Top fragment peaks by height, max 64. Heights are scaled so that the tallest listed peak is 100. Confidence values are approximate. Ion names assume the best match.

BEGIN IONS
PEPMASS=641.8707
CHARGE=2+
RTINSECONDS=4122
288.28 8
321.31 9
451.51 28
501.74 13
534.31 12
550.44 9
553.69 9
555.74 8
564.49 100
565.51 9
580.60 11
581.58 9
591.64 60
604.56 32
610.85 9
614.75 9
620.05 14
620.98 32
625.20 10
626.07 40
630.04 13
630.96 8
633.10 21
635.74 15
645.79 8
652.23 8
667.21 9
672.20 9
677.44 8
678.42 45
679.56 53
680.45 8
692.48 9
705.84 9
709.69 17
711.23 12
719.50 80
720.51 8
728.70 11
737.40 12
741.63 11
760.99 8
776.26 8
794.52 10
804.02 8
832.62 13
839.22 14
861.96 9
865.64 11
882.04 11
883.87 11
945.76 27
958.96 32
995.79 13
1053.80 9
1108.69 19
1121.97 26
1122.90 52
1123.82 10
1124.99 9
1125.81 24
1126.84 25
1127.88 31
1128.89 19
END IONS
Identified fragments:
451.51	y3 +IYR
564.49	y4 +I
679.56	y5 +D
794.52	y6 +D
604.56	b3 +(tmtpro)-ALD
719.50	b4 +D
832.62	b5 +I
945.76	b6 +I
1108.69	b7 +Y
321.31	y2-NH3
633.10	prec-H2O²⁺
565.51	y4 iso1
680.45	y5 iso1
720.51	b4 iso1
Possible peptides:
- (tmtpro)-ALDDIIYR	0.99
Mods: a TMTpro tag on the N-terminus; Monoisotopic mass: 1281.7253 Da; Mass error: +1.2 ppm; Bonds covered: 6 of 7; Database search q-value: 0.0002; Organism: Homo sapiens; Precursor neutral mass: 1281.727 Da; Residues whose order the peaks leave open: A1-L2

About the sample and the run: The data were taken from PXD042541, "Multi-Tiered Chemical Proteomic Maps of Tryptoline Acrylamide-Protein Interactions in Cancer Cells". Origin (species): Homo sapiens. Experimental condition: strain: Ramos; material: cells. The digestion used trypsin. These are CID spectra. Low-resolution MS/MS; allow 0.5 m/z on fragment masses.